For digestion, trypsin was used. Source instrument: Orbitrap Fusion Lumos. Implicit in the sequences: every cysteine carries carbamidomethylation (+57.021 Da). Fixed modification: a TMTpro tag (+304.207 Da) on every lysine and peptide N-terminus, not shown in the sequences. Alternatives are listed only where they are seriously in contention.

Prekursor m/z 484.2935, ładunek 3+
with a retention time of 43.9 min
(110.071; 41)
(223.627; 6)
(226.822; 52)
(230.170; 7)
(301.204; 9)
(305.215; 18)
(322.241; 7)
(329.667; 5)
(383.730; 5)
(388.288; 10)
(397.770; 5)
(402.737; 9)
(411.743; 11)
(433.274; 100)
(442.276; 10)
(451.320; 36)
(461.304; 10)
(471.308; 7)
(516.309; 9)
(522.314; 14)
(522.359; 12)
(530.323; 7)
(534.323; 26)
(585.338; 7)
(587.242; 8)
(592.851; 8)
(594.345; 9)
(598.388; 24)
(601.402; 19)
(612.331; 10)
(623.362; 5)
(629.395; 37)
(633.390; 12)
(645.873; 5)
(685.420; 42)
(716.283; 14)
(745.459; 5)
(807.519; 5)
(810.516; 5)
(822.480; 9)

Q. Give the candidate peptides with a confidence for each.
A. QPVHSFK
Assignment confidence: very high

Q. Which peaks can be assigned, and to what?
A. 451.32 -> y1; 598.39 -> y2; 685.42 -> y3; 822.48 -> y4; 411.74 -> y4(2+); 433.27 -> b1; 530.32 -> b2; 629.40 -> b3; 383.73 -> b4(2+); 402.74 -> y4-H2O(2+); 601.40 -> a3; 110.07 -> immonium H; 305.22 -> cleaved tag

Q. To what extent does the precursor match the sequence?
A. The mass error is -0.2 ppm, as the calculated m/z is 484.2936.

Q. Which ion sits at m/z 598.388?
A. The identity of the m/z 598.388 peak is y2: the last 2 residues (FK), charge 1+.

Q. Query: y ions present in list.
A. y1, y2, y3 and y4.

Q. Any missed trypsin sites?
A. None were missed.